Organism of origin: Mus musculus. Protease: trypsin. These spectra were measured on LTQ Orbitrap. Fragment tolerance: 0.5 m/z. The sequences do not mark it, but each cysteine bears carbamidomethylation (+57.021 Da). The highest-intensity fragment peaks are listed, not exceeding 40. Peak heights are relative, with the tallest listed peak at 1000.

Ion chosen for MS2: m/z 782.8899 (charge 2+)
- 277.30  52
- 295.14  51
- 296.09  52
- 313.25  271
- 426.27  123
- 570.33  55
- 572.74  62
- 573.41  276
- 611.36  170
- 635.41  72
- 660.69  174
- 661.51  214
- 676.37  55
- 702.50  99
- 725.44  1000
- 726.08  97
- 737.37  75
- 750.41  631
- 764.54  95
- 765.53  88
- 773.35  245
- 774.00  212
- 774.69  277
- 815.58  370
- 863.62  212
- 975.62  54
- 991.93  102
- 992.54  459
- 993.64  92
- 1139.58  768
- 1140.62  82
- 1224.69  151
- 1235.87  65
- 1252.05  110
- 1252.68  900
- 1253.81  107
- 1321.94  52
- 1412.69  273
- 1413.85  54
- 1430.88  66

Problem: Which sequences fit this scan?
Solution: DVER(+6)EDIEFICK(+6)
ID confidence: 99%

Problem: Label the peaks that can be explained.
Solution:
* 295.14 = y2-H2O
* 296.09 = y2-NH3
* 313.25 = y2
* 426.27 = y3
* 570.33 = b9^2+
* 573.41 = y4
* 611.36 = y9^2+
* 635.41 = b5
* 702.50 = y5
* 725.44 = y11^2+
* 750.41 = b6
* 774.00 = prec-H2O^2+
* 815.58 = y6
* 863.62 = b7
* 975.62 = b8-NH3
* 992.54 = b8
* 993.64 = b8 M+1
* 1139.58 = b9
* 1140.62 = b9 M+1
* 1224.69 = a10
* 1252.68 = b10
* 1253.81 = b10 M+1
* 1412.69 = b11
* 1413.85 = b11 M+1

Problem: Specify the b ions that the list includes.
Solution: b5, b6, b7, b8, b9, b10 and b11.